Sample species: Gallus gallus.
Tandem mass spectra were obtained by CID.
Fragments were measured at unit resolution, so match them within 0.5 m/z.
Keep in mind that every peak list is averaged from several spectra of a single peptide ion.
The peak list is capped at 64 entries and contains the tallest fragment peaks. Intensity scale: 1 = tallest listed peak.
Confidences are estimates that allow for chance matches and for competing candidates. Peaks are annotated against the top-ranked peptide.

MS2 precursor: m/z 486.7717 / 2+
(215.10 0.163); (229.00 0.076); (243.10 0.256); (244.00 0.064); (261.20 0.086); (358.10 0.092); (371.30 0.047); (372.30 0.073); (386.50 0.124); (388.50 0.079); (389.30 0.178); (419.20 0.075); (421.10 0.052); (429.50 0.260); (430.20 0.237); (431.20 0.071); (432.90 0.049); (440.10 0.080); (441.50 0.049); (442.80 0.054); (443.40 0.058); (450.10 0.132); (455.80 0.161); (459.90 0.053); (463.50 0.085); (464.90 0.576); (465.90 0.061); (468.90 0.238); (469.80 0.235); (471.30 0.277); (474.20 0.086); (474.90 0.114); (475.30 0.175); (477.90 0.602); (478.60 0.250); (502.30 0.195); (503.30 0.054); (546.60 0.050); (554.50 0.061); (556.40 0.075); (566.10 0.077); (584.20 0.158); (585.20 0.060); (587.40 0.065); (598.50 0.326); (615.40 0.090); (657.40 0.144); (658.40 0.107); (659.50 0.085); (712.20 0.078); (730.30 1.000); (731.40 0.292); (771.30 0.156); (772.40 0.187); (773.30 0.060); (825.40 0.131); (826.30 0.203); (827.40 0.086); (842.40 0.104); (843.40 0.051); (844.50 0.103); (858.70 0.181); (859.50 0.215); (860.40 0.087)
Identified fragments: [(261.20, "y2"), (389.30, "y3"), (502.30, "y4"), (615.40, "y5"), (730.30, "y6"), (859.50, "y7"), (430.20, "y7++"), (243.10, "b2"), (358.10, "b3"), (471.30, "b4"), (584.20, "b5"), (826.30, "b7"), (371.30, "y3-H2O"), (372.30, "y3-NH3"), (842.40, "y7-NH3"), (215.10, "a2"), (556.40, "a5"), (477.90, "prec-H2O++"), (503.30, "y4 isotope"), (585.20, "b5 isotope"), (731.40, "y6 isotope"), (827.40, "b7 isotope"), (843.40, "y7-NH3 isotope"), (860.40, "y7 isotope")]
Interpretation: IEDLIQNK
Conf.: firm
Mods: none
Formula: C42H73N11O15
Matched intensity: 48%
Order not shown by the fragments: none